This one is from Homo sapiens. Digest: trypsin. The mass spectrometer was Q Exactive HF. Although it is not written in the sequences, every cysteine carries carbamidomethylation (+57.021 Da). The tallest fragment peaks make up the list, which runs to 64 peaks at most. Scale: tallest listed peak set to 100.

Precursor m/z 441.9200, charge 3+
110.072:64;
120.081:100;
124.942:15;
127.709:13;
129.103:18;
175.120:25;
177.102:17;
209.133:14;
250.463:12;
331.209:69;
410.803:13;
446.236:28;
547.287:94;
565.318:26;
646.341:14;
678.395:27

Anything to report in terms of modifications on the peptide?
Yes. To be listed: deamidation on N9.

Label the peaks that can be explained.
120.081 is immonium F, 175.120 is y1+, 331.209 is y3+, 446.236 is y4+, 547.287 is y5+, 565.318 is b5+, 646.341 is y6+, 678.395 is b6+

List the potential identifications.
KAFFALVTN[+0.9840]GVR
P(correct): 99%

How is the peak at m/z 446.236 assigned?
Peak at m/z 446.236, assigned y4+: the last 4 residues (NGVR), charge 1+.

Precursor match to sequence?
That is an error of +2.6 ppm, since the calculated m/z is 441.9188.

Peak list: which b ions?
b5 and b6.